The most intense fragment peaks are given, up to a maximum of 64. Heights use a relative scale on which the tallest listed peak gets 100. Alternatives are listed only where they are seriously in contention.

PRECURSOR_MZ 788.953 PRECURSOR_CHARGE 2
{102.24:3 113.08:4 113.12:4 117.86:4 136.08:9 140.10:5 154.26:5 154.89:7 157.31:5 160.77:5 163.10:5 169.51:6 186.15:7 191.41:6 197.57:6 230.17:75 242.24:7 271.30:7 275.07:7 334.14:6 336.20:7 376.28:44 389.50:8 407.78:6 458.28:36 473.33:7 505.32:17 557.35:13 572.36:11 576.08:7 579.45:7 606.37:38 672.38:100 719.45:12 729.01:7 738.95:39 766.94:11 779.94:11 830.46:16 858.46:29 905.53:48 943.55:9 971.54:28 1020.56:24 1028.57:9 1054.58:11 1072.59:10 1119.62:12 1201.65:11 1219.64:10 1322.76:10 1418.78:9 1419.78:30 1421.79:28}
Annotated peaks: 230.17 intact tag, 376.28 y1, 458.28 b1, 505.32 y2, 557.35 b2, 606.37 y3, 672.38 b3, 719.45 y4, 779.94 precursor-18^2+, 830.46 a4, 858.46 b4, 905.53 y5, 943.55 a5, 971.54 b5, 1020.56 y6, 1054.58 b6-18, 1072.59 b6, 1119.62 y7
Possible peptides:
  (+229.16)-K(+100.02)VDWLTEK(+229.16) [strong, 90%]
Theoretical neutral mass: 1575.8914 Da | Cleavages seen: 7 of 7 | Neutral mass: 1575.891 Da

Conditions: organism=Canis lupus familiaris. Sample conditions: strain: MDCK-II. Proteins were cut into peptides with trypsin. Instrument | Orbitrap Fusion Lumos.